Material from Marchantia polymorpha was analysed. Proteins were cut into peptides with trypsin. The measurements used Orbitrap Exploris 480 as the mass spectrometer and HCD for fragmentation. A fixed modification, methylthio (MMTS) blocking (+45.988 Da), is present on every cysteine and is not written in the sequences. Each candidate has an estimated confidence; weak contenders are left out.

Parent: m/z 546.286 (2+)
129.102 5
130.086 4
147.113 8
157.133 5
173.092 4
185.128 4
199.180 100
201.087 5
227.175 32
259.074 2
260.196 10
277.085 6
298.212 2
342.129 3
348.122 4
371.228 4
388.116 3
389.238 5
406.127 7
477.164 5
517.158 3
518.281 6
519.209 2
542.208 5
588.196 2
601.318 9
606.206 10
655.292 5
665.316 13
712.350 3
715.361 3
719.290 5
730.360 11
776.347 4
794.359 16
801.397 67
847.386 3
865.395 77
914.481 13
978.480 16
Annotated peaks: {"y1 +K": 147.113, "y2 +L": 260.196, "y3 +E": 389.238, "y4 +E": 518.281, "y5 +M[Oxidation]": 665.316, "y6 +E": 794.359, "y7 +A": 865.395, "y8 +L": 978.480, "b2 +LL": 227.175, "b3 +A": 298.212, "y1-H2O": 129.102, "y1-NH3": 130.086, "y3-H2O": 371.228, "y5-CH4SO": 601.318, "y6-CH4SO": 730.360, "y6-H2O": 776.347, "y7-CH4SO": 801.397, "y7-H2O": 847.386, "y8-CH4SO": 914.481, "a2": 199.180, "LA-CO internal": 157.133, "AE-CO internal": 173.092, "LA internal": 185.128, "AE internal": 201.087, "EM[Oxidation]-H2O internal": 259.074, "EM[Oxidation] internal": 277.085, "AEM[Oxidation] internal": 348.122, "EM[Oxidation]E-H2O internal": 388.116, "EM[Oxidation]E internal": 406.127, "AEM[Oxidation]E internal": 477.164, "M[Oxidation]EEL internal": 519.209}
Matches:
  LLAEM[Oxidation]EELK - 0.99
Modified residues: oxidation on M5 | Formula: C47H82N10O17S | Calculated mass: 1090.5580 Da | Backbone bonds with an ion: 8 of 8 | Protein: Putative rRNA methyltransferase (AXG93_1774s1070, A0A176W1Q6) | Protein positions: 378-386 | Species: Marchantia polymorpha | Precursor neutral mass: 1090.557 Da | Order taken from the database: none